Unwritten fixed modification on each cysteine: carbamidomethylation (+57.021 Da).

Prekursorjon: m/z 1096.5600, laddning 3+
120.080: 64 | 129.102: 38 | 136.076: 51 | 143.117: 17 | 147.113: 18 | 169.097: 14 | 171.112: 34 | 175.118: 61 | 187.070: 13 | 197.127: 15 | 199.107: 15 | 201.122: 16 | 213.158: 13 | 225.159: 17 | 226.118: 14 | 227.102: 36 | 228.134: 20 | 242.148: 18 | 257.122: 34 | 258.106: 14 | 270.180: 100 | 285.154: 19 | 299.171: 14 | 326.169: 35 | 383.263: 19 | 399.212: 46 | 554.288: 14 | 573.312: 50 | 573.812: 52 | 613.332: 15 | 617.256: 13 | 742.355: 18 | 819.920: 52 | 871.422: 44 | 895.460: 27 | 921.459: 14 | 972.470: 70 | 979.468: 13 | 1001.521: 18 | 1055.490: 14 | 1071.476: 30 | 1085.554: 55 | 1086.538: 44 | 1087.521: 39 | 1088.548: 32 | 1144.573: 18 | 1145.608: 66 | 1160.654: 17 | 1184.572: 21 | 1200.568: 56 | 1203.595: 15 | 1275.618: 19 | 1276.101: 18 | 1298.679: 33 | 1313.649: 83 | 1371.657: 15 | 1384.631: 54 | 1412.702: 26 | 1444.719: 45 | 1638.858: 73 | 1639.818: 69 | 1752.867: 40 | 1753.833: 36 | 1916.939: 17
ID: GLVIQQVFDNGSIYN[Deamidated]PEVLDITEETLHSR
ID confidence: doubtful
Other contenders: GLVIQQVFDNGSIYNPEVLDITEETLHSR isolated at M+1 - doubtful; GLVIQQVFDN[Deamidated]GSIYNPEVLDITEETLHSR - doubtful
Fragment ions (top candidate): imm F 120.080 | imm Y 136.076 | a2 143.117 | b2 171.112 | y1 175.118 | internal PE-CO 199.107 | internal SI 201.122 | internal LV 213.158 | internal PE 227.102 | internal QV 228.134 | internal IQ 242.148 | internal QQ 257.122 | b3 270.180 | internal PEV 326.169 | b4 383.263 | y3 399.212 | y5 613.332 | y14++ 819.920 | y7 871.422 | y8 972.470 | y9 1085.554 | y19++ 1087.521 | y20++ 1144.573 | y10 1200.568 | y22++ 1275.618 | y11 1313.649 | y14 1638.858 | y15 1753.833 | y16 1916.939

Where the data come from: Derived from Homo sapiens. Conditions of this sample: run type: fraction series; strain: HEK293; material: cells; dose: 1 mg peptide; fraction: 01. MS2 fragmentation method: HCD.